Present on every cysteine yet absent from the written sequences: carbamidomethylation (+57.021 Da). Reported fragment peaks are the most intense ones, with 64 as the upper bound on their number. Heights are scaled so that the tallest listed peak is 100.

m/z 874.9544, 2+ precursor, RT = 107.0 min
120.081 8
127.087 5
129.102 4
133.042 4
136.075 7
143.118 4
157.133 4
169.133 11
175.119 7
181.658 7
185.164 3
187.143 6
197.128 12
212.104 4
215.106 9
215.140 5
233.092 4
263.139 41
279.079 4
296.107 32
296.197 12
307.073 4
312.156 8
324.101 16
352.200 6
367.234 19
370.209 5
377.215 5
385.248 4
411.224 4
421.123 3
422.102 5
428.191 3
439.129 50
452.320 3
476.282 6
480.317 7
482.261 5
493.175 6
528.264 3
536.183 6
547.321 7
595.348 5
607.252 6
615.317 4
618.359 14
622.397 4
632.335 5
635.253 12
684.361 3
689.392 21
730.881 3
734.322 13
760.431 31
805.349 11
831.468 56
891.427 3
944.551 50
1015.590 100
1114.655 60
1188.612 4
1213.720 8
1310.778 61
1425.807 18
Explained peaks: 133.042 -> a1+; 136.075 -> immonium Y; 169.133 -> int PV-CO; 175.119 -> y1+; 197.128 -> int PV; 296.107 -> a2+; 296.197 -> int PVV; 312.156 -> int DPV; 324.101 -> b2+; 367.234 -> int PVVA; 377.215 -> y3+; 411.224 -> int DPVV; 421.123 -> b3-H2O+; 439.129 -> b3+; 476.282 -> y4+; 480.317 -> int PVVAL; 536.183 -> b4+; 547.321 -> y5+; 607.252 -> a5+; 618.359 -> y6+; 635.253 -> b5+; 689.392 -> y7+; 734.322 -> b6+; 760.431 -> y8+; 805.349 -> b7+; 831.468 -> y9+; 944.551 -> y10+; 1015.590 -> y11+; 1114.655 -> y12+; 1213.720 -> y13+; 1310.778 -> y14+; 1425.807 -> y15+
Candidates:
* CYDPVVALAAAAAVTTR - very high
Monoisotopic mass: 1747.8927 Da | Precursor mass error: +0.9 ppm | Bonds covered: 14 of 16 | From protein: Conserved protein (Rv2161c, O06216) | Species: Mycobacterium tuberculosis

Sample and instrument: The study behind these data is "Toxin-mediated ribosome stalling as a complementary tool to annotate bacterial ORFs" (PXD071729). Source species: Mycobacterium tuberculosis H37Rv. Cleavage enzyme: trypsin. Acquisition was done on Orbitrap Eclipse.